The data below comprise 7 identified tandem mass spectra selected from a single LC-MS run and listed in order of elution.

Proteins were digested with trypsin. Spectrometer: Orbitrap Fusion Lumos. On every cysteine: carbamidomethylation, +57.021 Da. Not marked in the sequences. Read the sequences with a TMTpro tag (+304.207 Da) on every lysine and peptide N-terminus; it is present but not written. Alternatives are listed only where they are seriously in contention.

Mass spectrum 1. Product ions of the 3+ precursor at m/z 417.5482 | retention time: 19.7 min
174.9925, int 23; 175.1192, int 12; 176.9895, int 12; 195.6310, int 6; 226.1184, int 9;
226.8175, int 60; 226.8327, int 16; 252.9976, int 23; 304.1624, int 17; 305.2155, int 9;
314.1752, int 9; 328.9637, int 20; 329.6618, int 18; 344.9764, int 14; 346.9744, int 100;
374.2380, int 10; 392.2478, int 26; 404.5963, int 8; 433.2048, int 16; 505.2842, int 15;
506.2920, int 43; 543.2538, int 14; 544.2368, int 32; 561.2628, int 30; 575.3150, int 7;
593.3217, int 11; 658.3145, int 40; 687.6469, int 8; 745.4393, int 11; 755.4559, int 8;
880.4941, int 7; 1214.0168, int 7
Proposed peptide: SNSPQEER
Conf.: near certain, 99%
Labelled peaks:
ion	m/z
y1	175.1192
internal-PQ	226.1184
y2	304.1624
whole tag	305.2155
y5(2+)	329.6618
b1	392.2478
y3	433.2048
b2	506.2920
y4-H2O	543.2538
y4-NH3	544.2368
y4	561.2628
b3-H2O	575.3150
b3	593.3217
y5	658.3145

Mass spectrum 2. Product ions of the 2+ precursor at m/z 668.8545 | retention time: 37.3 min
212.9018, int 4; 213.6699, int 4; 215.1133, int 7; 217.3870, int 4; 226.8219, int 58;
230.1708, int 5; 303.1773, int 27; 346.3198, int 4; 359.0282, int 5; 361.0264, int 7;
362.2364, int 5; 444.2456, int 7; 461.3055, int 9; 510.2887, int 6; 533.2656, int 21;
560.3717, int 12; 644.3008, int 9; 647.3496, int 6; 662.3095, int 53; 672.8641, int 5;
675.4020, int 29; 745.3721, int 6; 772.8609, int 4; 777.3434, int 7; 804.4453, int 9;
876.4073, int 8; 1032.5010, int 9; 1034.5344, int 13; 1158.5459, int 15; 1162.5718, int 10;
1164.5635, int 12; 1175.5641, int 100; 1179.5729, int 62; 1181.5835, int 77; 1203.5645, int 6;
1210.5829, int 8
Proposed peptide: GVVDETEAGR
Conf.: near certain, 99%
Labelled peaks:
ion	m/z
y2-NH3	215.1133
y3	303.1773
b1	362.2364
b2	461.3055
y5	533.2656
b3	560.3717
y6-H2O	644.3008
y6	662.3095
b4	675.4020
y7	777.3434
b5	804.4453
y8	876.4073
b7	1034.5344

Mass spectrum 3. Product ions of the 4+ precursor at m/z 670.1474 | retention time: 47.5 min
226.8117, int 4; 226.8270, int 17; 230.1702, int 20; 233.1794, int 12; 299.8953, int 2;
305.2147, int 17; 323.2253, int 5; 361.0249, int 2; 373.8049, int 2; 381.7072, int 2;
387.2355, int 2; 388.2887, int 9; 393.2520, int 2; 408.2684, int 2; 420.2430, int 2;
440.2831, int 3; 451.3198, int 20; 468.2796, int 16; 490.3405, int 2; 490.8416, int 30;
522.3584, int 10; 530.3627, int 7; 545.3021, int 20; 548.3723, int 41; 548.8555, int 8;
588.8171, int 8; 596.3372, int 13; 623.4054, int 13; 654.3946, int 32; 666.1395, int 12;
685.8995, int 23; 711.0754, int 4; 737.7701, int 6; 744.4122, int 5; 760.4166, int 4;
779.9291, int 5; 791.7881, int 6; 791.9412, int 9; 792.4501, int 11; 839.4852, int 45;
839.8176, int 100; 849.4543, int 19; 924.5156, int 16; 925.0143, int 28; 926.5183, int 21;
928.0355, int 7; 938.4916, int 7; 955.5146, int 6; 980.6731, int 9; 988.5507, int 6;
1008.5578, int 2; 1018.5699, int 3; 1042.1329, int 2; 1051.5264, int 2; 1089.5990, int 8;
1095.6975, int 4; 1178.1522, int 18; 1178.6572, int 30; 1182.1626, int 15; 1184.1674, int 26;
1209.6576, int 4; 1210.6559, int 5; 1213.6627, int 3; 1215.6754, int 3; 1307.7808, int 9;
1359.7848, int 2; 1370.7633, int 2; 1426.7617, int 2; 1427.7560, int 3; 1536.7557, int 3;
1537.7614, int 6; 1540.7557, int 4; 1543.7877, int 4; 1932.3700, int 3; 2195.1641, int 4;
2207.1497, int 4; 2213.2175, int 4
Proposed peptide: YQVENKPDDKPK
Conf.: near certain, 99%
Labelled peaks:
ion	m/z
whole tag	305.2147
a1	440.2831
y1	451.3198
b1	468.2796
y3(2+)	490.8416
y2-H2O	530.3627
y2	548.3723
b2	596.3372
y6(2+)	654.3946
b6(2+)	685.8995
internal-KPDD	760.4166
b8(2+)	791.9412
b8(2+) M+1	792.4501
b9(2+)	849.4543
b5	938.4916
y3	980.6731
y4	1095.6975
y6	1307.7808

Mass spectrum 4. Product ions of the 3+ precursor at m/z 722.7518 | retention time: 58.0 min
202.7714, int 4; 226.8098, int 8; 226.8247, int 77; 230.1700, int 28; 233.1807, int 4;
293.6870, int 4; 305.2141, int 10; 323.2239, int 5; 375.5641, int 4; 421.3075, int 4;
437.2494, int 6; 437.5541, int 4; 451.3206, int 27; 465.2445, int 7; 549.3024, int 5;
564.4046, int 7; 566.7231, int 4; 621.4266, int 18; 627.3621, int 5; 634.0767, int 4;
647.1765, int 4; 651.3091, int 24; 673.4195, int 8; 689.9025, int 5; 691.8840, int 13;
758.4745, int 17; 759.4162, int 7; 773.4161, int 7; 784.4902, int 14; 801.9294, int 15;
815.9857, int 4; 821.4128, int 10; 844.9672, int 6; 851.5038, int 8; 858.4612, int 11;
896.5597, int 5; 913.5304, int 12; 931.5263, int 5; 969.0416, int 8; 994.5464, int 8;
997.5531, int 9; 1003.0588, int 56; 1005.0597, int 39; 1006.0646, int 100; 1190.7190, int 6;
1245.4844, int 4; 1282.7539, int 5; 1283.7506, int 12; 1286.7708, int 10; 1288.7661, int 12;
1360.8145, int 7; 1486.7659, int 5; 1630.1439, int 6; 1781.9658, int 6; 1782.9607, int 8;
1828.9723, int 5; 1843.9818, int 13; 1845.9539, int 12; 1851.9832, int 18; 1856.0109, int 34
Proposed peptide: CADAVKEYGIK
Conf.: near certain, 99%
Labelled peaks:
ion	m/z
whole tag	305.2141
a1	437.2494
y1	451.3206
b1	465.2445
y2	564.4046
y3	621.4266
b6(2+)	627.3621
b3	651.3091
y6(2+)	673.4195
b7(2+)	691.8840
y8(2+)	758.4745
b8(2+)	773.4161
y4	784.4902
b9(2+)	801.9294
y9(2+)	815.9857
b5	821.4128
y10(2+)	851.5038
b10(2+)	858.4612
y5	913.5304

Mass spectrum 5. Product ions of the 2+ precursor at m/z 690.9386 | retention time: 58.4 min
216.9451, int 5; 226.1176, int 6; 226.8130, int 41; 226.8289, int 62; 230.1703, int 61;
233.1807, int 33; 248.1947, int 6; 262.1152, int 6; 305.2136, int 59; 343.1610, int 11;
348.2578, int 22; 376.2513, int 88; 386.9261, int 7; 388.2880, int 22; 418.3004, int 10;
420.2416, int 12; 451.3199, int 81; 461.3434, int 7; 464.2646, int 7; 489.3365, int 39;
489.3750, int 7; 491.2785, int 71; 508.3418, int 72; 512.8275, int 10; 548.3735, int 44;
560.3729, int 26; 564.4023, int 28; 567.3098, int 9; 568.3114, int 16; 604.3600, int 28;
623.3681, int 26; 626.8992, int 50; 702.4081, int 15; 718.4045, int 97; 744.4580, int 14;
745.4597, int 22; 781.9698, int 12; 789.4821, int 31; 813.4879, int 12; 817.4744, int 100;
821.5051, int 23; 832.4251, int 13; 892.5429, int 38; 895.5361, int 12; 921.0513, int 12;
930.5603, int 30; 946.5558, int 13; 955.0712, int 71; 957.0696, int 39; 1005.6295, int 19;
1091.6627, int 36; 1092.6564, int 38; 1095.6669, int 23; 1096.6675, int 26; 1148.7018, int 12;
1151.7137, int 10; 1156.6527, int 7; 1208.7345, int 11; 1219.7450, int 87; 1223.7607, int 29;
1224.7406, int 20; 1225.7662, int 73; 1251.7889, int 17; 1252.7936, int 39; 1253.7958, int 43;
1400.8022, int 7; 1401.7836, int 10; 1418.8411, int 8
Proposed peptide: AIAEQLK
Conf.: very likely, 95%
Labelled peaks:
ion	m/z
whole tag	305.2136
a1	348.2578
b1	376.2513
y1	451.3199
a2	461.3434
b2	489.3365
b3	560.3729
y2	564.4023
a5	789.4821
b5	817.4744
y4	821.5051
y5	892.5429
b6	930.5603
y6	1005.6295
Probable second peptide in the scan: ADLNVPVKDGK (3+), giving b2 491.2785, y2 508.3418, b3 604.3600, y3 623.3681, b4 718.4045, y6 1251.7889

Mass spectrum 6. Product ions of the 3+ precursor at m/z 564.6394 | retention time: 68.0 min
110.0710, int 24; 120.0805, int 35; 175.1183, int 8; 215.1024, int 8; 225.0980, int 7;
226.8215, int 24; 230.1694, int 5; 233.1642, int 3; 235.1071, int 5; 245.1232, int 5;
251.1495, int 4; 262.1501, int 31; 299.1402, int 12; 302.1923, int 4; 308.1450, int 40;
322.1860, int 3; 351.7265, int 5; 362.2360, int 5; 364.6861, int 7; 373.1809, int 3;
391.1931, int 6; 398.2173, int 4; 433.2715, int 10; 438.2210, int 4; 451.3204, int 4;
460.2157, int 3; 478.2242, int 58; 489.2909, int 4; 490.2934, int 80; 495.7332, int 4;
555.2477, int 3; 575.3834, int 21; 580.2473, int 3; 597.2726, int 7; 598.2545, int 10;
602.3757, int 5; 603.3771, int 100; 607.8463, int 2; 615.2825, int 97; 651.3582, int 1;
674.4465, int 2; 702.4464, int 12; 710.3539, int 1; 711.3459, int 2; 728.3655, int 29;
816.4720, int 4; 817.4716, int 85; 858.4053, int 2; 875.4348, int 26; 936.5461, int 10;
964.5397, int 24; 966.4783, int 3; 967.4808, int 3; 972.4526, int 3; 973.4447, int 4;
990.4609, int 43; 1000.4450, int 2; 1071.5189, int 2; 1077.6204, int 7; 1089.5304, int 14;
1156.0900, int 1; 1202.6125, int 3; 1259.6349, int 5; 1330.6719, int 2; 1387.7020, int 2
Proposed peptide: GAGLVDFIHSESR
Conf.: near certain, 99%
Labelled peaks:
ion	m/z
immonium H	110.0710
immonium F	120.0805
y1	175.1183
internal-VD	215.1024
internal-HS	225.0980
y2-NH3	245.1232
internal-IH	251.1495
y2	262.1501
y5-H2O(2+)	299.1402
y5(2+)	308.1450
b1	362.2360
y6(2+)	364.6861
y3-H2O	373.1809
y3	391.1931
internal-FIH	398.2173
b2	433.2715
y7(2+)	438.2210
y4-H2O	460.2157
y4	478.2242
b3	490.2934
y8(2+)	495.7332
a4	575.3834
y5-H2O	597.2726
y5-NH3	598.2545
b4	603.3771
b9(2+)	607.8463
y5	615.2825
b10(2+)	651.3582
a5	674.4465
b5	702.4464
y6-H2O	710.3539
y6-NH3	711.3459
y6	728.3655
b6	817.4716
y7-NH3	858.4053
y7	875.4348
a7	936.5461
b7	964.5397
y8-H2O	972.4526
y8	990.4609
y9-H2O	1071.5189
b8	1077.6204
y9	1089.5304
y10	1202.6125
y11	1259.6349
y12	1330.6719

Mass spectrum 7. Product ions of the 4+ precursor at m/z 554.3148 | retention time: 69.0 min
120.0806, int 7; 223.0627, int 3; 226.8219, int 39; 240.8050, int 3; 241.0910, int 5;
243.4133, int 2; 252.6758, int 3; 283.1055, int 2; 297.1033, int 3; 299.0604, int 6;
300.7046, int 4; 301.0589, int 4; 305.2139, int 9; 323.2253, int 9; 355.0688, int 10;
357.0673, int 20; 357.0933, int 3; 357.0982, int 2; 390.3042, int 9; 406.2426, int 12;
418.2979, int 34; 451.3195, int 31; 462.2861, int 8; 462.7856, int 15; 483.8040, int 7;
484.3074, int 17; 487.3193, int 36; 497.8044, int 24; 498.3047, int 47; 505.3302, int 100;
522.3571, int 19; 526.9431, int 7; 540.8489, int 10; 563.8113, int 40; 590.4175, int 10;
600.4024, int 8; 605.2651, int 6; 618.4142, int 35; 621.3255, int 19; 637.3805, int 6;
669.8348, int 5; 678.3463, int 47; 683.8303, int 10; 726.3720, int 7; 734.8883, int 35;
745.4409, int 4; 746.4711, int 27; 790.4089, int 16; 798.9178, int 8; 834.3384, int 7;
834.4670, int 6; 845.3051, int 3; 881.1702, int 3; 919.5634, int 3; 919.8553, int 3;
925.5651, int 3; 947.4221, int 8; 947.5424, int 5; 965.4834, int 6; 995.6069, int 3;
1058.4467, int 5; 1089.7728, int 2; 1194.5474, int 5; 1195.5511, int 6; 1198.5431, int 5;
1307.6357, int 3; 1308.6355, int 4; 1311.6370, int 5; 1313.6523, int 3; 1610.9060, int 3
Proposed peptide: ISIQLNDGREFDAK
Conf.: near certain, 99%
Labelled peaks:
ion	m/z
immonium F	120.0806
whole tag	305.2139
a1	390.3042
b1	418.2979
y1	451.3195
b2-H2O	487.3193
b2	505.3302
y2	522.3571
y7(2+)	563.8113
a3	590.4175
b3-H2O	600.4024
b3	618.4142
y8(2+)	621.3255
y3	637.3805
y9-NH3(2+)	669.8348
y9(2+)	678.3463
y10-NH3(2+)	726.3720
y10(2+)	734.8883
b4	746.4711
y11-NH3(2+)	790.4089
y11(2+)	798.9178